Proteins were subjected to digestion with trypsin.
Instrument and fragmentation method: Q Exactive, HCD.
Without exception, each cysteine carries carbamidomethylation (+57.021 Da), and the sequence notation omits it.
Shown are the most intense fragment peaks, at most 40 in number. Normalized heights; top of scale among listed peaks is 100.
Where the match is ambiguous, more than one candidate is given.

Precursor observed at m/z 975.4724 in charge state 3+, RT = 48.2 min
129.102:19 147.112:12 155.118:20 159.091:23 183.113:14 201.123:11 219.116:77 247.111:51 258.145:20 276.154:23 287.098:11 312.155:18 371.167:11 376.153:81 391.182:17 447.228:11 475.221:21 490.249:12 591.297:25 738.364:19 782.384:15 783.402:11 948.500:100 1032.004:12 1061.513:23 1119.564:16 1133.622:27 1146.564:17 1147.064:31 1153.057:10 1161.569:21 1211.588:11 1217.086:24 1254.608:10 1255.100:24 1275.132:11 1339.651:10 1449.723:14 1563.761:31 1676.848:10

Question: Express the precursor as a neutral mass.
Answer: A neutral mass of 2923.395 Da follows from (m/z − 1.00728) × 3.

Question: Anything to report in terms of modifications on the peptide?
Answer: Yes. The peptide carries the following: oxidation on M1.

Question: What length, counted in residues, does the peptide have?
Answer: The peptide is 25 residues long.

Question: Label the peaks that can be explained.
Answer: 147.11 [y1] | 276.15 [y2] | 391.18 [y3] | 490.25 [y4] | 591.30 [y5] | 738.36 [y6] | 948.50 [y8] | 1133.62 [y10] | 1449.72 [y13] | 1563.76 [y14] | 782.38 [y14(2+)] | 1676.85 [y15] | 1161.57 [y20(2+)] | 1275.13 [y22(2+)] | 1339.65 [y23(2+)] | 247.11 [b2] | 376.15 [b3] | 475.22 [b4] | 129.10 [y1-H2O] | 258.15 [y2-H2O] | 1032.00 [y18-NH3(2+)] | 1153.06 [y20-NH3(2+)] | 1217.09 [y21-NH3(2+)] | 183.11 [b2-CH4SO] | 312.16 [b3-CH4SO] | 219.12 [a2] | 447.23 [a4] | 201.12 [internal-TV] | 287.10 [internal-NDG] | 371.17 [internal-QNQ]

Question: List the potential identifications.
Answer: M[Oxidation]VEVQNQQFQINSNDGKPLFTVDEK
P(correct): 99%

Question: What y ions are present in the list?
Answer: y1, y2, y3, y4, y5, y6, y8, y10, y13, y14, y15, y20, y22 and y23.

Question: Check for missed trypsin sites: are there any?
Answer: No missed sites.

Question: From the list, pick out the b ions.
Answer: b2, b3 and b4.

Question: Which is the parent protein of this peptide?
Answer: Gamma-sarcoglycan (SGCG, Q13326), residues 132 to 156.